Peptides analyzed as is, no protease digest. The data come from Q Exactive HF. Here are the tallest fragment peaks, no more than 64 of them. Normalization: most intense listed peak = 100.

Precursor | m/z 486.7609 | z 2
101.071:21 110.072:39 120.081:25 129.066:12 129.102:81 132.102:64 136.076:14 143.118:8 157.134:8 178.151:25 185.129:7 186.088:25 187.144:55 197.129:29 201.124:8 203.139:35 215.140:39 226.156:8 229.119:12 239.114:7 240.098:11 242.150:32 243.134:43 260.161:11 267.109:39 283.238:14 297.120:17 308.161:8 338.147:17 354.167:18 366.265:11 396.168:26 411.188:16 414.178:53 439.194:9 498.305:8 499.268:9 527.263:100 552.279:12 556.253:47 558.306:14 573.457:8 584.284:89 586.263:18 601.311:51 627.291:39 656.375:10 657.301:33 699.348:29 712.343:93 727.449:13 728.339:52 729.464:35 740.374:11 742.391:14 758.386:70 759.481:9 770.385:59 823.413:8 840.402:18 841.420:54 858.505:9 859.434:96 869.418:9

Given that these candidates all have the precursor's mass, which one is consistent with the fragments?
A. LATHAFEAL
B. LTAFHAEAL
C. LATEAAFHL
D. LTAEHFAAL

Option D, LTAEHFAAL. Series b and y, matched ions: 6 for A, 7 for B, 5 for C and 10 for D.

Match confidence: 99%
Peak annotations: 110.072: imm. H | 120.081: imm. F | 132.102: y1 | 185.129: y2-H2O | 187.144: a2 | 197.129: b2-H2O | 203.139: y2 | 215.140: b2 | 338.147: int. AEH | 396.168: int. EHF-H2O | 414.178: int. EHF | 439.194: int. TAEH | 552.279: b5 | 558.306: y5 | 699.348: b6 | 740.374: y7-H2O | 742.391: a7 | 758.386: y7 | 770.385: b7 | 823.413: b8-H2O | 841.420: b8 | 859.434: y8